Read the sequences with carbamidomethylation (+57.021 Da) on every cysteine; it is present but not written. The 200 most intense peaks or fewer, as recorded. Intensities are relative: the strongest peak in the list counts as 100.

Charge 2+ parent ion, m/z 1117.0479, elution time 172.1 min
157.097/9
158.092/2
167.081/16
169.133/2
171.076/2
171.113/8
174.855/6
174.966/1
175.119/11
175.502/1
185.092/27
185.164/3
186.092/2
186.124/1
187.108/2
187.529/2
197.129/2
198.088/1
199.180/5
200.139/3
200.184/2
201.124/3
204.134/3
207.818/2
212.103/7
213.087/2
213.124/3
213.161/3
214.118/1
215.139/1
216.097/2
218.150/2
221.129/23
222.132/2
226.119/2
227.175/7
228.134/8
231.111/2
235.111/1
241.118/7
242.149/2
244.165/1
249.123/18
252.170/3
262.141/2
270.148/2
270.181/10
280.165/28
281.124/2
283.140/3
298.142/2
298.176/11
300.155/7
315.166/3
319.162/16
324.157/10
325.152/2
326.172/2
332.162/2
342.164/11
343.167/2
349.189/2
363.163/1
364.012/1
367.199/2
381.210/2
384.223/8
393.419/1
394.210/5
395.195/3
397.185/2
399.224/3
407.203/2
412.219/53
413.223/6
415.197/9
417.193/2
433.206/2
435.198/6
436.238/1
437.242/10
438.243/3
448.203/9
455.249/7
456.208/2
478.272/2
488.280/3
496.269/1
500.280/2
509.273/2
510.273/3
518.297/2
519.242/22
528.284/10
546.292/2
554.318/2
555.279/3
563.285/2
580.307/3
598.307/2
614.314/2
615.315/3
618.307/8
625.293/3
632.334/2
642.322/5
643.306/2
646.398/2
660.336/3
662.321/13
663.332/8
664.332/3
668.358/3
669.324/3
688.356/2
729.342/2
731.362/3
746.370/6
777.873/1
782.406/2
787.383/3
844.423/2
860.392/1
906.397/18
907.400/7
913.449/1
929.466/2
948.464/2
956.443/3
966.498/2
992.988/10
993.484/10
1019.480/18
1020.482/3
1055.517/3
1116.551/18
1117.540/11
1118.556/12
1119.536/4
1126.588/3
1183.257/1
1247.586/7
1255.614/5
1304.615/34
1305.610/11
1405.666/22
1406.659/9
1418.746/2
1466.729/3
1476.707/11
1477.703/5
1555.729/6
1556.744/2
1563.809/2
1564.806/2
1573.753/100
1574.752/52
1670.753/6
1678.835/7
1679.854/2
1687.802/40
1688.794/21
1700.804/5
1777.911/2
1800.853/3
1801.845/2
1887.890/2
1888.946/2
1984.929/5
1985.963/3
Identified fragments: y2 +DK 262.14 | y3 +G 319.16 | y4 +E 448.20 | y5 +A 519.24 | y6 +V 618.31 | y7 +Q 746.37 | y8 +C 906.40 | y9 +I 1019.48 | y11 +EV 1247.59 | y12 +G 1304.62 | y13 +T 1405.67 | y14 +A 1476.71 | y15 +P 1573.75 | y15²⁺ 787.38 | y16 +N 1687.80 | y18 +SI 1887.89 | y19²⁺ +P 992.99 | b2 +TF 249.12 | b4 +PS 433.21 | b5 +I 546.29 | b6 +N 660.34 | b9 +PAT 929.47 | y7-NH3 729.34 | y15-H2O 1555.73 | y16-NH3 1670.75 | b2-H2O 231.11 | b4-H2O 415.20 | b5-H2O 528.28 | b6-H2O 642.32 | b6-NH3 643.31 | a2 221.13 | a5 518.30 | internal PS-CO 157.10 | internal PS-H2O 167.08 | internal VA 171.11 | internal PS 185.09 | internal VI-CO 185.16 | internal IN-CO 200.14 | internal SI 201.12 | internal NP 212.10 | internal VI 213.16 | internal IN 228.13 | internal PSI-H2O 280.17 | internal NPA 283.14 | internal PSI 298.18 | internal VAE 300.16 | internal SIN 315.17 | internal FPS 332.16 | internal GEVI 399.22 | internal PSIN 412.22 | internal PATGE 456.21 | internal PSINP 509.27 | internal PATGEV 555.28 | internal PSINPA 580.31 | a2+i 222.13 | internal PSIN+i 413.22 | y8+i 907.40 | y19²⁺+i 993.48 | y9+i 1020.48 | y12+i 1305.61 | y13+i 1406.66 | y14+i 1477.70 | y15-H2O+i 1556.74 | y15+i 1574.75 | y16+i 1688.79
Candidates:
#1 TFPSINPATGEVICQVAEGDK (99%)
Precursor mass error: +3.6 ppm | Bonds covered: 17 of 20 | Protein: aldehyde dehydrogenase (NAD(+)) (ALDH2, A0A674GIA8) | Species: Taeniopygia guttata | Precursor neutral mass: 2232.081 Da | Residues whose order the peaks leave open: T1-F2, E11-V12, D20-K21

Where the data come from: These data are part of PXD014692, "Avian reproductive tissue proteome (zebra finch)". Sample: Taeniopygia guttata. enzyme=trypsin. Peptides were fragmented with HCD and the spectra were recorded on Q Exactive.